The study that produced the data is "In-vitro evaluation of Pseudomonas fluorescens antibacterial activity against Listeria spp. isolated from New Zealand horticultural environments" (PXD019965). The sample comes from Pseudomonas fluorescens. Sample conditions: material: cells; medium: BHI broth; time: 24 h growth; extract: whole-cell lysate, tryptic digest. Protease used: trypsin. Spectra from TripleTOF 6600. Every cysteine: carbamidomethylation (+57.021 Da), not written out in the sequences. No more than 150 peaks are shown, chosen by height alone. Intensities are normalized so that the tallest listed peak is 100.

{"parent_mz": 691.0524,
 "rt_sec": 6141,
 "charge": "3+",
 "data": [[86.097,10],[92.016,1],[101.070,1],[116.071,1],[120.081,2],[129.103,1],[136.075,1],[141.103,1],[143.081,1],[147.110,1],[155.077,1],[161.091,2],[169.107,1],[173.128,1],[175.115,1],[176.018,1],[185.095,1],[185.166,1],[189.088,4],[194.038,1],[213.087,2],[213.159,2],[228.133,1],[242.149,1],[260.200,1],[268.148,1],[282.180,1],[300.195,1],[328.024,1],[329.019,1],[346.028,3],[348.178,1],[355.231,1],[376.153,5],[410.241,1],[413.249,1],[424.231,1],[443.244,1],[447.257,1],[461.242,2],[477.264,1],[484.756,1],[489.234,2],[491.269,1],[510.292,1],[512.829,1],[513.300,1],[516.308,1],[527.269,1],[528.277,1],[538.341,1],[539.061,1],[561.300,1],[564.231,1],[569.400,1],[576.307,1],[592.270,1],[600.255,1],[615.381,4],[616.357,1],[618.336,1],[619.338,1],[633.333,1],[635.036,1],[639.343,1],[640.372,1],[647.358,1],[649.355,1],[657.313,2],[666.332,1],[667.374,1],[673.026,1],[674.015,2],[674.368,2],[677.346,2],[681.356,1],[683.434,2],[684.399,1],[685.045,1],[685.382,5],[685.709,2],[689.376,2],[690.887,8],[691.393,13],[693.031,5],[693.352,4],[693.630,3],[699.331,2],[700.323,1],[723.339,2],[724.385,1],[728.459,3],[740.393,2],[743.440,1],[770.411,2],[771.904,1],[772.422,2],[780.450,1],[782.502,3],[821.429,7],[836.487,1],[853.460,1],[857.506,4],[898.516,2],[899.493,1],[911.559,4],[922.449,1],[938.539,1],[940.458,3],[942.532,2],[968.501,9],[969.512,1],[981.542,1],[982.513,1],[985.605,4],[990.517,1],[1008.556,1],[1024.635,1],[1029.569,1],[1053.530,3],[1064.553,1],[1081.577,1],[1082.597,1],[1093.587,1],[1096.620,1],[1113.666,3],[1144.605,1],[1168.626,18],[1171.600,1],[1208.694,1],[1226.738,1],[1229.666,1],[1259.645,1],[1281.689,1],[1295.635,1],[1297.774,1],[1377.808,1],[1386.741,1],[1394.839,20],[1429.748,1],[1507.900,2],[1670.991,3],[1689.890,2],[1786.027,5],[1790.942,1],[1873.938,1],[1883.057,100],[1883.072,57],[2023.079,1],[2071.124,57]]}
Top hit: STPDYLPALQKELVEVIR
Match confidence: 0.99
Chemical formula: C94H155N23O29 | Share of listed intensity explained: 40% | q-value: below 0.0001 | Source protein: Cell division topological specificity factor (minE, C3K0D5) | Residues: 35-52 | Species: Pseudomonas fluorescens | Precursor neutral mass: 2070.135 Da | Stretches of unproven order: S1-T2, E15-I17
Matched peaks:
86.097,immonium L/I
101.070,immonium Q
136.075,immonium Y
161.091,a2
175.115,y1
185.166,int LV-CO
189.088,b2
213.087,int PD
213.159,int LV
242.149,int LQ
282.180,int LPA
376.153,int PDY
410.241,int PALQ
489.234,int PDYL
516.308,y4
564.231,b5
615.381,y5
667.374,int PALQKE
685.045,parent-H2O 3+
685.382,parent-NH3 3+
728.459,y6
857.506,y7
940.458,b9-H2O
985.605,y8
1096.620,y9-NH3
1113.666,y9
1226.738,y10
1297.774,y11
1377.808,y12-NH3
1394.839,y12
1507.900,y13
1670.991,y14
1786.027,y15
1883.057,y16